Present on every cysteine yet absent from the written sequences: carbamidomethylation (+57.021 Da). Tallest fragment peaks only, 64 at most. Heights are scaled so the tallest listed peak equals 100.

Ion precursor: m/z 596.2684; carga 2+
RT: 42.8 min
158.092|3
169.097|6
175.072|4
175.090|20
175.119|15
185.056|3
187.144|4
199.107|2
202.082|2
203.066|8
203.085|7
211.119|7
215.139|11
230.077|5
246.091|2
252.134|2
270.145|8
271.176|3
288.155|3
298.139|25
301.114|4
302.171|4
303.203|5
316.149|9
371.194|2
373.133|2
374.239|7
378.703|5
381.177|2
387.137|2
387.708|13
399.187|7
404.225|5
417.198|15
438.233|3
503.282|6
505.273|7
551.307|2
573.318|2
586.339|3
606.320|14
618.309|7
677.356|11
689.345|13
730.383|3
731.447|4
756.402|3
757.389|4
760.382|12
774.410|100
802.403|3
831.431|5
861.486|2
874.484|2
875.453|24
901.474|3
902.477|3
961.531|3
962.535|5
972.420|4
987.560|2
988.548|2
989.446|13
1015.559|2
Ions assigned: 175.090 -> a2, 203.085 -> b2, 303.203 -> y3, 374.239 -> y4, 503.282 -> y5, 618.309 -> y6, 689.345 -> y7, 760.382 -> y8, 972.420 -> y10-NH3, 989.446 -> y10
Peptide: AMNDAADEAGVK
P(correct): 0.99
Mods: none
Error: -1.3 ppm
Backbone bonds with an ion: 7 of 11
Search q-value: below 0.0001
Source protein: Sec-independent protein translocase protein TatB (tatB, Q5LQ14)
Location: 49-60
Measured neutral mass: 1190.522 Da
Order not shown by the fragments: A1-M2, N3-D4, G10-K12
Further peaks fit a co-eluting peptide: DSITPATTGATR, charge 2, m/z 595.80; its peaks: 175.119 -> y1, 203.066 -> b2, 316.149 -> b3, 404.225 -> y4, 417.198 -> b4, 505.273 -> y5, 606.320 -> y6, 677.356 -> y7, 774.410 -> y8, 875.453 -> y9

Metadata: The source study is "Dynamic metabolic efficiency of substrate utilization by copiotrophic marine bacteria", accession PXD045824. Organisms in this study: Alteromonas macleodii and Ruegeria pomeroyi DSS-3. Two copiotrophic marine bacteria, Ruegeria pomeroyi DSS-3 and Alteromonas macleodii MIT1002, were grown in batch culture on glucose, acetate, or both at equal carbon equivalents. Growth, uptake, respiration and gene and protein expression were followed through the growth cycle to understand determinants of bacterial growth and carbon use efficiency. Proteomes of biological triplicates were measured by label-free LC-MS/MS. Experimental condition: strain: DSS-3; material: cells; medium: acetate. Peptides were generated by digestion with trypsin. Instrument | Orbitrap Fusion.